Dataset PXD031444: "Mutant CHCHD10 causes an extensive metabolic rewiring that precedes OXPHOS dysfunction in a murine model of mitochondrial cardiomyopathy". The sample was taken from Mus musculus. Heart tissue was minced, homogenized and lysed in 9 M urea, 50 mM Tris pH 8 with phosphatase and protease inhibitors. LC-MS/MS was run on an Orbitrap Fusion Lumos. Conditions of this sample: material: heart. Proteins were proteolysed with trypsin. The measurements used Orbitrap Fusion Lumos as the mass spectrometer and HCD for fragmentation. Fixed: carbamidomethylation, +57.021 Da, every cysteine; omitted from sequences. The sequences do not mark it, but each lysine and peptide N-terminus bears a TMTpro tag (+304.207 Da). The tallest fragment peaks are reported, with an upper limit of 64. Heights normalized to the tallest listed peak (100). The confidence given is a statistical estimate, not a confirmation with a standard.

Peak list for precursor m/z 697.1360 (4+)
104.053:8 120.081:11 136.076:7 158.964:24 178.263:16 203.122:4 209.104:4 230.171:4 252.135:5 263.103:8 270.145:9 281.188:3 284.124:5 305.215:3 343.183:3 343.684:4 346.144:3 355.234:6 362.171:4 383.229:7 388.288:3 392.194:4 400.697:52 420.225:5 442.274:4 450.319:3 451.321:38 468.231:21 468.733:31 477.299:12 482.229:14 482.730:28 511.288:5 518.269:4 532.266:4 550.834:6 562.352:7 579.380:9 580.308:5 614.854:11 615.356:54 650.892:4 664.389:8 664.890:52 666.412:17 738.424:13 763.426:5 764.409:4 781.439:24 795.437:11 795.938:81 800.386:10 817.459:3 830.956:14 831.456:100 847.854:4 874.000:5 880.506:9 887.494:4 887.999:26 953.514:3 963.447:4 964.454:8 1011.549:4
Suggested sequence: KTDFEVFDALMVDSQK [very strong, 99%]
Formula: C107[13C]21H204N22[15N]6O37S; Share of listed intensity explained: 57%; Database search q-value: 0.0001; Observed mass: 2784.515 Da
Interpreted peaks: 104.053 = imm M; 120.081 = imm F; 263.103 = int(DF); 305.215 = whole tag; 346.144 = int(MVD); 362.171 = int(VFD); 451.321 = y1; 477.299 = b3^2; 550.834 = b4^2; 562.352 = y2-17; 579.380 = y2; 615.356 = b5^2; 664.890 = b6^2; 666.412 = y3; 738.424 = b7^2; 763.426 = y4-18; 764.409 = y4-17; 781.439 = y4; 795.938 = b8^2; 831.456 = b9^2; 880.506 = y5; 887.999 = b10^2; 953.514 = b11^2; 1011.549 = y6